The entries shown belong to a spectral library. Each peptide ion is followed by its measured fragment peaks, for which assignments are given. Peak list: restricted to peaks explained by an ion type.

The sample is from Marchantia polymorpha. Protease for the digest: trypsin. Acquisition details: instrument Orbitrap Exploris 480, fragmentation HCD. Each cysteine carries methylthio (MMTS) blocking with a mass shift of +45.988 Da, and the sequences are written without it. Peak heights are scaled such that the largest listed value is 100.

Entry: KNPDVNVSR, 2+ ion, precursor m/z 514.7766
[
- 175.1187(9) <y_1+>
- 184.1077(4) <NP-CO internal>
- 212.1031(2) <NP internal>
- 213.0860(3) <PD internal>
- 225.1349(2) <b_2-H2O+>
- 226.1182(14) <b_2-NH3+>
- 243.1445(7) <b_2+>
- 262.1506(4) <y_2+>
- 312.1561(2) <PDV internal>
- 361.2191(3) <y_3+>
- 393.7089(10) <y_7++>
- 426.1974(4) <NPDV internal>
- 458.2378(2) <y_4-NH3+>
- 475.2624(6) <y_4+>
- 506.2636(3) <p-NH3++>
- 525.2671(2) <PDVNV internal>
- 574.3293(30) <y_5+>
- 672.3282(2) <y_6-NH3+>
- 689.3552(7) <y_6+>
- 769.3887(3) <y_7-NH3+>
- 786.4083(100) <y_7+>
- 883.4240(3) <y_8-NH3+>
- 900.4499(22) <y_8+>
]
Match probability: 99%

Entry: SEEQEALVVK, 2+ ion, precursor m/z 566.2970
[
- 129.1020(14) <y_1-H2O+>
- 130.0860(15) <y_1-NH3+>
- 147.1125(34) <y_1+>
- 185.1280(3) <AL internal>
- 189.0866(100) <a_2+>
- 199.0710(6) <b_2-H2O+>
- 201.0866(4) <EA internal>
- 213.1592(3) <LV internal>
- 217.0815(72) <b_2+>
- 228.1701(3) <y_2-H2O+>
- 240.0974(18) <EQ-H2O internal>
- 241.0815(9) <EE-H2O internal>
- 246.1807(35) <y_2+>
- 258.1078(12) <EQ internal>
- 259.0922(4) <EE internal>
- 284.1960(6) <ALV internal>
- 314.1704(10) <EAL internal>
- 328.1127(4) <b_3-H2O+>
- 329.1449(7) <QEA internal>
- 345.2488(25) <y_3+>
- 346.1235(8) <b_3+>
- 369.1396(14) <EEQ-H2O internal>
- 384.7330(4) <y_7-H2O++>
- 387.1494(4) <EEQ internal>
- 413.2386(8) <EALV internal>
- 442.2281(7) <QEAL internal>
- 458.1874(7) <EQEA internal>
- 458.3326(12) <y_4+>
- 529.3694(23) <y_5+>
- 658.4123(30) <y_6+>
- 768.4613(4) <y_7-H2O+>
- 769.4459(16) <y_7-NH3+>
- 786.4700(20) <y_7+>
- 897.5015(8) <y_8-H2O+>
- 915.5127(34) <y_8+>
]
Match probability: 99%

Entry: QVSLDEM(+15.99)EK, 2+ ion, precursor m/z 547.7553
[
- 129.1020(25) <y_1-H2O+>
- 130.0860(13) <y_1-NH3+>
- 147.1126(23) <y_1+>
- 173.1282(53) <SL-CO internal>
- 183.1125(100) <SL-H2O internal>
- 200.1390(88) <a_2+>
- 201.1231(14) <SL internal>
- 210.1234(25) <b_2-H2O+>
- 211.1073(12) <b_2-NH3+>
- 228.1339(16) <b_2+>
- 245.0759(7) <DE internal>
- 258.1444(12) <y_2-H2O+>
- 259.0740(4) <EM(+15.99)-H2O internal>
- 276.1546(11) <y_2+>
- 277.0852(7) <EM(+15.99) internal>
- 297.1551(10) <b_3-H2O+>
- 298.1394(13) <b_3-NH3+>
- 316.1498(7) <SLD internal>
- 359.1919(13) <y_3-CH4SO+>
- 392.1117(7) <DEM(+15.99) internal>
- 423.1897(19) <y_3+>
- 445.1912(6) <SLDE internal>
- 488.2344(16) <y_4-CH4SO+>
- 525.2653(15) <b_5-H2O+>
- 534.2218(12) <y_4-H2O+>
- 538.7487(32) <p-H2O++>
- 552.2322(29) <y_4+>
- 603.2611(42) <y_5-CH4SO+>
- 649.2488(6) <y_5-H2O+>
- 654.3076(11) <b_6-H2O+>
- 667.2589(86) <y_5+>
- 716.3444(16) <y_6-CH4SO+>
- 780.3425(23) <y_6+>
- 801.3455(4) <b_7-H2O+>
- 803.3765(87) <y_7-CH4SO+>
- 849.3703(12) <y_7-H2O+>
- 867.3746(79) <y_7+>
- 902.4492(7) <y_8-CH4SO+>
- 966.4407(5) <y_8+>
]
Match probability: 99%

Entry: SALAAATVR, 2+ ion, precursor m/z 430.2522
[
- 131.0812(41) <a_2+>
- 143.0815(4) <AA internal>
- 157.1332(19) <AL-CO internal>
- 158.0918(3) <y_1-NH3+>
- 159.0761(32) <b_2+>
- 173.1282(3) <TV-CO internal>
- 175.1185(16) <y_1+>
- 185.1281(14) <AL internal>
- 201.1226(4) <TV internal>
- 244.1287(2) <AAT internal>
- 254.1498(3) <b_3-H2O+>
- 256.1650(3) <ALA internal>
- 257.1592(4) <y_2-NH3+>
- 272.1600(19) <b_3+>
- 274.1886(2) <y_2+>
- 315.1657(3) <AAAT internal>
- 325.1864(3) <b_4-H2O+>
- 343.1976(4) <b_4+>
- 358.2068(3) <y_3-NH3+>
- 375.2349(8) <y_3+>
- 414.2366(2) <b_5+>
- 446.2706(23) <y_4+>
- 500.2804(3) <y_5-NH3+>
- 517.3080(64) <y_5+>
- 570.3334(2) <y_6-H2O+>
- 588.3448(100) <y_6+>
- 701.4285(34) <y_7+>
]
Match probability: 99%

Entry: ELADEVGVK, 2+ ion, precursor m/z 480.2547
[
- 129.1020(16) <y_1-H2O+>
- 130.0860(15) <y_1-NH3+>
- 147.1125(36) <y_1+>
- 157.0968(3) <VG internal>
- 157.1333(3) <LA-CO internal>
- 159.0761(8) <AD-CO internal>
- 185.1279(2) <LA internal>
- 187.0710(18) <AD internal>
- 201.1230(1) <EV-CO internal>
- 211.1072(2) <EV-H2O internal>
- 215.1387(92) <a_2+>
- 217.0811(2) <DE-CO internal>
- 225.1228(18) <b_2-H2O+>
- 228.1701(2) <y_2-H2O+>
- 229.1183(3) <EV internal>
- 243.1334(9) <b_2+>
- 245.0763(15) <DE internal>
- 246.1809(11) <y_2+>
- 256.1652(2) <VGV internal>
- 286.1389(4) <EVG internal>
- 296.1600(7) <b_3-H2O+>
- 298.1033(1) <ADE-H2O internal>
- 303.2021(50) <y_3+>
- 316.1133(18) <ADE internal>
- 326.1347(1) <DEV-H2O internal>
- 344.1446(5) <DEV internal>
- 359.1921(2) <y_7++>
- 401.1661(12) <DEVG internal>
- 402.2703(34) <y_4+>
- 411.1863(9) <b_4-H2O+>
- 415.1813(2) <ADEV internal>
- 513.3016(11) <y_5-H2O+>
- 531.3126(32) <y_5+>
- 540.2276(2) <b_5-H2O+>
- 628.3288(5) <y_6-H2O+>
- 646.3394(70) <y_6+>
- 699.3653(6) <y_7-H2O+>
- 717.3763(100) <y_7+>
- 830.4636(5) <y_8+>
]
Match probability: 99%

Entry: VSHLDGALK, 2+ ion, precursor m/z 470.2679
[
- 129.1020(100) <y_1-H2O+>
- 130.0860(47) <y_1-NH3+>
- 147.1125(66) <y_1+>
- 159.1124(15) <a_2+>
- 187.1073(7) <b_2+>
- 197.1034(5) <SH-CO internal>
- 223.1545(8) <HL-CO internal>
- 225.0977(26) <SH internal>
- 244.0922(10) <DGA internal>
- 251.1493(10) <HL internal>
- 260.1964(16) <y_2+>
- 306.1552(13) <b_3-H2O+>
- 324.1659(17) <b_3+>
- 338.1827(6) <SHL internal>
- 357.1761(12) <LDGA internal>
- 366.1764(5) <HLD internal>
- 377.2155(64) <y_7++>
- 388.2546(18) <y_4+>
- 411.7271(6) <y_8-H2O++>
- 420.7315(50) <y_8++>
- 437.2502(5) <b_4+>
- 453.2075(6) <SHLD internal>
- 503.2811(21) <y_5+>
- 552.2773(5) <b_5+>
- 609.3009(7) <b_6+>
- 616.3650(51) <y_6+>
- 652.3388(9) <a_7+>
- 680.3342(21) <b_7+>
- 753.4237(18) <y_7+>
- 840.4564(14) <y_8+>
]
Match probability: 99%